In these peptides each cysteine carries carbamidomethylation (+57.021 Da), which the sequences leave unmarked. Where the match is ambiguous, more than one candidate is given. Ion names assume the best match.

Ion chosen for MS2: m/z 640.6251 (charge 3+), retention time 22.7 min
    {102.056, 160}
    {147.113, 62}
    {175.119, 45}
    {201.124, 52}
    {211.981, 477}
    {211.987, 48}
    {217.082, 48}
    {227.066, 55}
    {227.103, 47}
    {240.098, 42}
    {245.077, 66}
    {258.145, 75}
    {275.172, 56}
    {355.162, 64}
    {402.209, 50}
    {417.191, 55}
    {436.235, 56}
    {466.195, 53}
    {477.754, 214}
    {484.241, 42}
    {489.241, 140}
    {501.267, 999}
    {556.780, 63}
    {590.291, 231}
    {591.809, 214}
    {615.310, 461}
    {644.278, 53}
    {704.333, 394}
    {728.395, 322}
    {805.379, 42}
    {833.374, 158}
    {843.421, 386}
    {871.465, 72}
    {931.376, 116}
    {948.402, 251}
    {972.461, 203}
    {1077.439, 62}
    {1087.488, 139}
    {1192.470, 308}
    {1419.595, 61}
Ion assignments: y1 +K = 147.113; y2 +Q = 275.172; y4 +PE = 501.267; y5 +N = 615.310; y6 +L = 728.395; y7 +D = 843.421; y8 +E = 972.461; y9 +D = 1087.488; b4 = 402.209; b5 +S = 489.241; b6 +T = 590.291; b7 +N = 704.333; b8 +E = 833.374; b8^2 = 417.191; b9 +D = 948.402; b10 +E = 1077.439; b11 +D = 1192.470; b13 +LN = 1419.595; y2-17 = 258.145; y4-17 = 484.241; b9-17 = 931.376; b9-17^2 = 466.195; b12-18^2 = 644.278; a8 = 805.379; int(ED-28) = 217.082; int(ED-18) = 227.066; int(PE) = 227.103; int(ED) = 245.077; int(PEQ) = 355.162; imm. E = 102.056
Shortlist:
1) GRTSSTNEDEDLNPEQK, very strong
Chemical formula: C75H122N24O35 | Calculated mass: 1918.8504 Da | Error: +1.6 ppm | Matched intensity: 80% | Bond coverage: 12 of 16 | Protein match: Transcription factor 12 (TCF12, Q99081) | Location: 555-571 | Order taken from the database: G1-S4, P14-E15

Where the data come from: The sample under study is from Homo sapiens. The sample: strain: U2OS; material: cells; method: Q Exactive HF; fraction: F0. Proteolysis was carried out with trypsin. Fragment ions were generated by HCD.